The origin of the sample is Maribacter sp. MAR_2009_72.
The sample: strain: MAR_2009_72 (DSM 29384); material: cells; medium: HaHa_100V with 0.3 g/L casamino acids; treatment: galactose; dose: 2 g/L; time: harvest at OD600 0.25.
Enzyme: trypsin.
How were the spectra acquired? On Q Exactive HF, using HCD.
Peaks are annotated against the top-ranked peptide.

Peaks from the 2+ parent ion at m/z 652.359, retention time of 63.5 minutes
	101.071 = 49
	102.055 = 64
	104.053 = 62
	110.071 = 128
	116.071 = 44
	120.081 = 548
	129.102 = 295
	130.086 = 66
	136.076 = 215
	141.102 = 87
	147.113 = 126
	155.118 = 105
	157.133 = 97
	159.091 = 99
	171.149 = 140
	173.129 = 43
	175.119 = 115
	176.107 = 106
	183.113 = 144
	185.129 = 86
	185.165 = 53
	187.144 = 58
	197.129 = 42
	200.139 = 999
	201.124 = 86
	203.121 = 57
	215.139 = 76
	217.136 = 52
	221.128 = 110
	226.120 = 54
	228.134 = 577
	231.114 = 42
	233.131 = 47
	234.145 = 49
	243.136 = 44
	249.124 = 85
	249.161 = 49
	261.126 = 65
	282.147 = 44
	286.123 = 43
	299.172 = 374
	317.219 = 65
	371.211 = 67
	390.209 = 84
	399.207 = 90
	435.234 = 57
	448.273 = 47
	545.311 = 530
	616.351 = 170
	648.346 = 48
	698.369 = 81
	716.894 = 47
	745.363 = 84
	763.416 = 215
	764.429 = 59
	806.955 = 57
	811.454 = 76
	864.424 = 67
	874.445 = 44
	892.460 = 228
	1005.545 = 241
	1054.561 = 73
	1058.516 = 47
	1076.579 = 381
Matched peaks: {"102.055": "E immonium", "104.053": "M immonium", "120.081": "F immonium", "129.102": "y1-H2O", "130.086": "y1-NH3", "147.113": "y1", "157.133": "internal IA-CO", "185.129": "internal IA", "200.139": "a2", "215.139": "internal LE-CO", "228.134": "b2", "243.136": "internal LE", "282.147": "b3-NH3", "286.123": "internal PMG", "299.172": "b3", "317.219": "y3", "399.207": "internal PMGI", "545.311": "y5", "616.351": "y6", "763.416": "y7", "874.445": "y8-H2O", "892.460": "y8", "1005.545": "y9", "1076.579": "y10"}
Proposed peptide: NIALEFAPMGIK
Probability: 99%
Alternatives: -
Elemental formula: C60H98N14O16S; Monoisotopic mass: 1302.7006 Da; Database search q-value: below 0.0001; Residues the ladder does not order: N1-I2, P8-M9, G10-I11